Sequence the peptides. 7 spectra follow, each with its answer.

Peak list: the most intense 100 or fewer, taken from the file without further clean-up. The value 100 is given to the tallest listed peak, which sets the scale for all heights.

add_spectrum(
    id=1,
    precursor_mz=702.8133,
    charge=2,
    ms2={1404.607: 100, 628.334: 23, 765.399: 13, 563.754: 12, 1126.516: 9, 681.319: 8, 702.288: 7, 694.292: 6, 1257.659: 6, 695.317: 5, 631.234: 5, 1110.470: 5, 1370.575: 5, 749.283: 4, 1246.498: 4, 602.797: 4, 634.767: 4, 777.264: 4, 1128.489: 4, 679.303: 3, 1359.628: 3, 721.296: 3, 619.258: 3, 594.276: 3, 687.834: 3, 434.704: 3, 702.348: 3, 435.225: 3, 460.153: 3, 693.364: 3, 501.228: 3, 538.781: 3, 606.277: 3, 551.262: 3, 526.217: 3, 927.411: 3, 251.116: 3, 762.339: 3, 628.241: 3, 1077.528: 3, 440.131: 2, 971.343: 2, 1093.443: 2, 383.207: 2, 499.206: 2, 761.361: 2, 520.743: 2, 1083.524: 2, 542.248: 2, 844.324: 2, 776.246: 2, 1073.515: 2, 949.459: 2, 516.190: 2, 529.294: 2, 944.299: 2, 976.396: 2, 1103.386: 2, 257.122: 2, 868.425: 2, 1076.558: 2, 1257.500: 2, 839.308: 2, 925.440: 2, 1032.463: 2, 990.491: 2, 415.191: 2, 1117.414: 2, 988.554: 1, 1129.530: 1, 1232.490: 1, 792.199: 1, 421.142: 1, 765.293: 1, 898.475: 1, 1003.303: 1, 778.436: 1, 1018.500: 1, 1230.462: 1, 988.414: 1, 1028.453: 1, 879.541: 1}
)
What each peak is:
y5	628.334
y6 +H	765.399
y6(2+)	383.207
y7 +C(cam)	925.440
y9 +SN	1126.516
y9(2+)	563.754
b6	777.264
b9 +PEN	1117.414
a2	251.116
a6	749.283
precursor-NH3(2+)	694.292
precursor	1404.607
Best candidate: FMSNC(cam)HPENLR
Estimated probability: 98%
Modifications: carbamidomethylation on C5
Error: +3.3 ppm
Residues whose order the peaks leave open: F1-M2, S3-N4, P7-N9, L10-R11

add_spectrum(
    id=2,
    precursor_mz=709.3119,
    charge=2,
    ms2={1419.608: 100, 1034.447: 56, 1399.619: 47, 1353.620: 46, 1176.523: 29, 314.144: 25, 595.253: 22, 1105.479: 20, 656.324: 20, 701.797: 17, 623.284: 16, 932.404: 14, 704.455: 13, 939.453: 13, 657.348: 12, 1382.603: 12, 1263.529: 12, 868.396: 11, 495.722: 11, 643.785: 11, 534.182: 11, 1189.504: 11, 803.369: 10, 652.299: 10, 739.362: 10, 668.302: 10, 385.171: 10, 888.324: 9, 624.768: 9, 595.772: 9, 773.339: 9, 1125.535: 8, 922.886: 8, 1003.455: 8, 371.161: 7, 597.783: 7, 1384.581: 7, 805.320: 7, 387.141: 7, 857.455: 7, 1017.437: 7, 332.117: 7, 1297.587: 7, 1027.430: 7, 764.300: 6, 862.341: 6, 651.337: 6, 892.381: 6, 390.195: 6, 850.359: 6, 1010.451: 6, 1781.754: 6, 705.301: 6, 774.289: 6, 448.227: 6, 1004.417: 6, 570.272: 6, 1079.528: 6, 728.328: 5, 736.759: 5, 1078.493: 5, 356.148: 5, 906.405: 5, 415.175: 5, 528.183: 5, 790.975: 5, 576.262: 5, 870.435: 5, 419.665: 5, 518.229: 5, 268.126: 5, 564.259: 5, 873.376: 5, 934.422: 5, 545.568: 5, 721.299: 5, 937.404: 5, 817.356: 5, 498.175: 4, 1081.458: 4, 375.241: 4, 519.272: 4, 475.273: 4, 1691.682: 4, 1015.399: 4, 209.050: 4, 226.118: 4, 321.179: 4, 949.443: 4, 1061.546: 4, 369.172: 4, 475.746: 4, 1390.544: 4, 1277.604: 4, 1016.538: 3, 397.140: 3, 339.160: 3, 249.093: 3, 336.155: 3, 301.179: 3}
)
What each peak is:
y3 +IC(cam)R	448.227
y4 +A	519.272
y5 +H	656.324
y6 +M(ox)	803.369
y7 +E	932.404
y8 +A	1003.455
y10 +DA	1189.504
y10(2+)	595.253
b4	415.175
y6-CH4SO	739.362
Best candidate: EVDAAEM(ox)HAIC(cam)R
Estimated probability: 90%
Modifications: oxidation on M7 and carbamidomethylation on C11
Error: -2.4 ppm
Residues whose order the peaks leave open: E1-V2, D3-A4, I10-R12

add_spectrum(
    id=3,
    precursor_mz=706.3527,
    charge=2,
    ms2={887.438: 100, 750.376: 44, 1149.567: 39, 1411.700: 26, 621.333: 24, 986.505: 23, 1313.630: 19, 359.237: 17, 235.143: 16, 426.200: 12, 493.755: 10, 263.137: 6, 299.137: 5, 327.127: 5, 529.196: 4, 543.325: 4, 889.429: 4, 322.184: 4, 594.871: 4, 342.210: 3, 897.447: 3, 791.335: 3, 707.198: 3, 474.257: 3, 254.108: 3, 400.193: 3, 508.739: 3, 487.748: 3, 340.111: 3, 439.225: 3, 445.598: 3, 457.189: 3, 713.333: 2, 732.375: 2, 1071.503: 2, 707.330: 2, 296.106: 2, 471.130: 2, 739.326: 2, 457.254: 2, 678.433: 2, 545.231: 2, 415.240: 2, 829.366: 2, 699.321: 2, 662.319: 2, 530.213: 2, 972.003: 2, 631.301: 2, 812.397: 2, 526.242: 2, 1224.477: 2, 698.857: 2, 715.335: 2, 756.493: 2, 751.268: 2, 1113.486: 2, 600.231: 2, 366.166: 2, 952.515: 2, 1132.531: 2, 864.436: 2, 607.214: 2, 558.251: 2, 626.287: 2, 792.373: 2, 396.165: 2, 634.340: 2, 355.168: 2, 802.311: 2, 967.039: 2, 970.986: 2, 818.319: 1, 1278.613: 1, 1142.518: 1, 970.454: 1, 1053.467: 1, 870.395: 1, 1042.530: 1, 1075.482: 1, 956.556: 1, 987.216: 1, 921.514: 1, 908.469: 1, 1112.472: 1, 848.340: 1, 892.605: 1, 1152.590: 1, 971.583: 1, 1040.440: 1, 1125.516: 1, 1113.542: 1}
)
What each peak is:
y3 +ALR	359.237
y4 +D	474.257
y5 +F	621.333
y6 +E	750.376
y7 +H	887.438
y8 +V	986.505
y8(2+)	493.755
y9 +Y	1149.567
b2 +VY	263.137
b3 +Y	426.200
b5 +VH	662.319
b8 +EFD	1053.467
y3-NH3	342.210
y6-H2O	732.375
y7-NH3	870.395
y9-NH3	1132.531
a2	235.143
precursor	1411.700
Best candidate: VYYVHEFDALR
Estimated probability: 99%
Modifications: none
Error: -1.7 ppm
Residues whose order the peaks leave open: V1-Y2, A9-R11

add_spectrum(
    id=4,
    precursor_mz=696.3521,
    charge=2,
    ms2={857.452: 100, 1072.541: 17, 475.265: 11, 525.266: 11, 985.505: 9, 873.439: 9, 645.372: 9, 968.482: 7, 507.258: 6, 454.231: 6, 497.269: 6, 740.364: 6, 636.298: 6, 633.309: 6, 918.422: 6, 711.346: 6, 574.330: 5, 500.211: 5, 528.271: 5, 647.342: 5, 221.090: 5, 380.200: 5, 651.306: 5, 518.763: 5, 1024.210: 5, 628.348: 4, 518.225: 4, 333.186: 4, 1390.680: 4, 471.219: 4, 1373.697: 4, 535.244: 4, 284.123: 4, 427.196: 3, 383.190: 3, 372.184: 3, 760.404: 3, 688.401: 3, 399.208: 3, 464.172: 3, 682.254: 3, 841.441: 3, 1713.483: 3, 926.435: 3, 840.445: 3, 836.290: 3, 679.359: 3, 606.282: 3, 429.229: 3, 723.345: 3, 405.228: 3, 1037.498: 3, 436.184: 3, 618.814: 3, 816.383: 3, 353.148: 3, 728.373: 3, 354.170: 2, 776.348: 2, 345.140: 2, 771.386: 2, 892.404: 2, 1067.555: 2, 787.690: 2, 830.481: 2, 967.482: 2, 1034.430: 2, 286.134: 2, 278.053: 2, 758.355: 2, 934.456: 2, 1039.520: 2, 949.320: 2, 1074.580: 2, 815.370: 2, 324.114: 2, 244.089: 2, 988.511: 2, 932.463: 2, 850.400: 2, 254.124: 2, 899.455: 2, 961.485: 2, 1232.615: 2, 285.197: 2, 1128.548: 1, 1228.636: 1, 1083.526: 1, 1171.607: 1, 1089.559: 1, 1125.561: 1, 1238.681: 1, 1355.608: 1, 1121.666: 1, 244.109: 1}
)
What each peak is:
y2 +WK	333.186
y4 +AA	475.265
y5 +V	574.330
y6 +A	645.372
y7 +D	760.404
y8 +P	857.452
y8(2+)	429.229
y9 +Q	985.505
y10 +S	1072.541
y11 +V	1171.607
y12 +G	1228.636
b2 +YG	221.090
b5 +VSQ	535.244
y6-NH3	628.348
y7-NH3(2+)	372.184
y9-H2O	967.482
y9-NH3	968.482
y10-NH3(2+)	528.271
b5-NH3	518.225
a5	507.258
int PDA	284.123
int PDAV	383.190
int PDAVA	454.231
int PDAVAA	525.266
Best candidate: YGVSQPDAVAAWK
Estimated probability: 99%
Modifications: none
Error: +1.1 ppm
Residues whose order the peaks leave open: W12-K13

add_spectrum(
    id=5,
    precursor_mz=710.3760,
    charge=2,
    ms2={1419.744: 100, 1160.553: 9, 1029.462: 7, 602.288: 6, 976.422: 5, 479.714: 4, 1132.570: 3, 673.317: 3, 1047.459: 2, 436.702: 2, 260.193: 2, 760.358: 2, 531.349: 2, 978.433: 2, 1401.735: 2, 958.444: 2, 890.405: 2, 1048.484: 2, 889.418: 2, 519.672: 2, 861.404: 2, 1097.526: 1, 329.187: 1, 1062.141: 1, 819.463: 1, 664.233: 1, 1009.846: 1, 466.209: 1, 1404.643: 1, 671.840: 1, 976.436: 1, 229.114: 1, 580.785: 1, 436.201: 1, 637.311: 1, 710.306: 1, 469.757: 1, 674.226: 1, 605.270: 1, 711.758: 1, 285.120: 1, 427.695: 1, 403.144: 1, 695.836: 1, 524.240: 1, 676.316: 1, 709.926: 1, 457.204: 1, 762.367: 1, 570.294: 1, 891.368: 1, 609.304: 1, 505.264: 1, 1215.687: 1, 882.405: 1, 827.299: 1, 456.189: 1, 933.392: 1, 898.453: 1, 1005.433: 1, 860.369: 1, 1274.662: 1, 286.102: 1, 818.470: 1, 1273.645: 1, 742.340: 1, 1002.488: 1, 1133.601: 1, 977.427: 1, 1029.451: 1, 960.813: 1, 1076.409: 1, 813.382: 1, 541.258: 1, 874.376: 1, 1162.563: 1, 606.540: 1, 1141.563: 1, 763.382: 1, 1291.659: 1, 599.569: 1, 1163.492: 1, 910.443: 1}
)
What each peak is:
y2 +LK	260.193
y5 +SAL	531.349
y8 +ASE	818.470
b3 +RAT	329.187
b6 +TGD	602.288
b7 +A	673.317
b8 +S	760.358
b9 +E	889.418
b10 +S	976.436
b11 +A	1047.459
b11(2+)	524.240
b12 +L	1160.553
b12(2+)	580.785
b13 +L	1273.645
b13(2+)	637.311
b8-H2O	742.340
b9-H2O(2+)	436.201
b10-H2O(2+)	479.714
b11-H2O	1029.462
a9	861.404
precursor	1419.744
int DASE	403.144
Best candidate: RATTGDASESALLK
Estimated probability: 99%
Modifications: none
Error: +0.7 ppm
Residues whose order the peaks leave open: R1-T3, T4-D6

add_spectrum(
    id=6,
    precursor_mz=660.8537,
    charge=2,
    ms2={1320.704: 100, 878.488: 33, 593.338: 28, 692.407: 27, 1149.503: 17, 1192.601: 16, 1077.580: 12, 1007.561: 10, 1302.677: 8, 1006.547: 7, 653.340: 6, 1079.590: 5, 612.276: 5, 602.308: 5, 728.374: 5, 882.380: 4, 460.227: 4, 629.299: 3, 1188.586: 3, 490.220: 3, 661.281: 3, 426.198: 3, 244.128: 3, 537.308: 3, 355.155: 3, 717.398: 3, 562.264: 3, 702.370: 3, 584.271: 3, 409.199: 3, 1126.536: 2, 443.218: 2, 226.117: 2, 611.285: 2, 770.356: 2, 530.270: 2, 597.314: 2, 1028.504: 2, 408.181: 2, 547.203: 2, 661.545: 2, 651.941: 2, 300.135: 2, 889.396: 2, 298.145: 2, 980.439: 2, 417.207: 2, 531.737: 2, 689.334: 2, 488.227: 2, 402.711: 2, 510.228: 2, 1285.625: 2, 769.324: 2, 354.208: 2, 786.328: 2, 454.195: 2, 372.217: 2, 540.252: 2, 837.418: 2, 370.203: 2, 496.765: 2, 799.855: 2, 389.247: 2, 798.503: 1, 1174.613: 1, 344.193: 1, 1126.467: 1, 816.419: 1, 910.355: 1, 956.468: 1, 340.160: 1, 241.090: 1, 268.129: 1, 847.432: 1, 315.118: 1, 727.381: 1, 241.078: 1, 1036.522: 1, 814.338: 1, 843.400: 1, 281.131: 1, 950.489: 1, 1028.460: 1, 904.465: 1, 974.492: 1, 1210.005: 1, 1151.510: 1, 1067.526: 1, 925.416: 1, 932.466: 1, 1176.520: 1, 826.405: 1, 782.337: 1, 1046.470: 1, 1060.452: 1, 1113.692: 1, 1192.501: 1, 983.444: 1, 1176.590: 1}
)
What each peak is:
y3 +ITR	389.247
y5 +GF	593.338
y6 +V	692.407
y7 +W	878.488
y8 +Q	1006.547
y9 +A	1077.580
y10 +D	1192.601
b2 +KD	244.128
b4 +AQ	443.218
b5 +W	629.299
b6 +V	728.374
b8 +GF	932.466
y3-NH3	372.217
y10-H2O	1174.613
b2-H2O	226.117
b3-NH3	298.145
b4-NH3	426.198
b5-H2O	611.285
b5-NH3	612.276
b9-NH3	1028.504
a8	904.465
precursor	1320.704
Best candidate: KDAQWVGFITR
Estimated probability: 99%
Modifications: none
Error: -4.4 ppm
Residues whose order the peaks leave open: G7-F8, I9-R11

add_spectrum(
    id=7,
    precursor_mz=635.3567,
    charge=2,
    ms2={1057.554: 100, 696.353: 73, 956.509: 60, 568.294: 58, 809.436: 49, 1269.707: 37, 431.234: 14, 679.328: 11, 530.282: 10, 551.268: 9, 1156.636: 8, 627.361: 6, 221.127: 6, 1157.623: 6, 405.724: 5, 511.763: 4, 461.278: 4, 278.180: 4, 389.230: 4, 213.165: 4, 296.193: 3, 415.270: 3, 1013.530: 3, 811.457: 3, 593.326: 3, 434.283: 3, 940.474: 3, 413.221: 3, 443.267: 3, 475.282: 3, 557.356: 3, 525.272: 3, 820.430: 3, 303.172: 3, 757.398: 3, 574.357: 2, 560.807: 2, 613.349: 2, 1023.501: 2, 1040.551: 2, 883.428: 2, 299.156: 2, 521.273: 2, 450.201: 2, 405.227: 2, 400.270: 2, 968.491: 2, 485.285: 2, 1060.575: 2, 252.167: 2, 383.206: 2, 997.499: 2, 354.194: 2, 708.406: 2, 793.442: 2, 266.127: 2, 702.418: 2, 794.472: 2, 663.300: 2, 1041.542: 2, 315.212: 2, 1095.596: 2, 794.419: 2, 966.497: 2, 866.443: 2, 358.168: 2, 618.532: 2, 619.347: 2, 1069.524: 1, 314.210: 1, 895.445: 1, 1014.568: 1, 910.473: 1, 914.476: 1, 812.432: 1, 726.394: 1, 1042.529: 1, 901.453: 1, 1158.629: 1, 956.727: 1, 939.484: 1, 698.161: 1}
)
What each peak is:
y2 +QR	303.172
y3 +Q	431.234
y4 +H	568.294
y5 +Q	696.353
y6 +L	809.436
y6(2+)	405.227
y7 +F	956.509
y8 +T	1057.554
y9 +V	1156.636
b3 +LVT	314.210
b4 +F	461.278
b5 +L	574.357
b6 +Q	702.418
b9 +HQQ	1095.596
y4-NH3	551.268
y5-NH3	679.328
y7-NH3	939.484
b3-H2O	296.193
b4-H2O	443.267
precursor	1269.707
int QH	266.127
Best candidate: LVTFLQHQQR
Estimated probability: 99%
Modifications: none
Error: -0.1 ppm
Residues whose order the peaks leave open: none

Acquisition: Sample organism: Mus musculus. Digestion protease: trypsin. The experiment used timsTOF Pro as its mass spectrometer. Charge deconvolution was applied to those fragments whose charge was readable.